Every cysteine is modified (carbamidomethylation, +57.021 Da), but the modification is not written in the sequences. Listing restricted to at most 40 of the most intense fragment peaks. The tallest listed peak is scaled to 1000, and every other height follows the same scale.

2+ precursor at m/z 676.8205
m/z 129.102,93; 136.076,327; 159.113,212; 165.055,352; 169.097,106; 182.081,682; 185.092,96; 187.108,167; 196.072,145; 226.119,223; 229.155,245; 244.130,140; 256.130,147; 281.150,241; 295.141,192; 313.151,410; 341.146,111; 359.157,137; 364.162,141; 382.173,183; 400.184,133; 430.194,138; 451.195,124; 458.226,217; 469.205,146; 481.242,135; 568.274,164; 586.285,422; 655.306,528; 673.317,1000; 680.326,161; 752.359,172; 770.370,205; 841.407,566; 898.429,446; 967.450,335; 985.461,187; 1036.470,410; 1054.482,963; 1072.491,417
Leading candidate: KDDVQSPAGSSVY
Reliability: 0.99
Alternatives: none close
Mods: none
Calculated mass: 1351.6256 Da
Backbone bonds with an ion: 11 of 12
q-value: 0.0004
Neutral mass: 1351.626 Da
Order taken from the database: K1-D2
Peak identities: b6 (673.317), b11-H2O (1054.482), y1 (182.081), b8 (841.407), b6-H2O (655.306), b9 (898.429), b5 (586.285), b11 (1072.491), int. QSP (313.151), b10-H2O (967.450), imm(Y) (136.076), y2 (281.150), b2-H2O (226.119), b4 (458.226), int. SV-CO (159.113), b7 (770.370), int. QSP-H2O (295.141), b10 (985.461), b7-H2O (752.359), int. SV (187.108), b5-H2O (568.274), y7 (680.326), int. SPA (256.130), b2 (244.130), int. DVQS (430.194), b3 (359.157), int. PAGSS (400.184), b3-H2O (341.146), int. PA (169.097), int. SP (185.092)

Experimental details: Organism of origin: Caenorhabditis elegans. Experimental condition: strain: syp-4::ha(ie29); gfp::cosa-1(meIs8); genotype: HA-tagged SYP-4, GFP-tagged COSA-1; material: meiotic nuclei from germline; time: young adult (48 hours after L1); medium: peptone-enriched nematode growth medium with E. coli OP50; treatment: bait: anti-HA antibody (SYP-4::HA); extract: anti-HA immunoprecipitation, in-gel digestion. The proteins had been digested by chymotrypsin.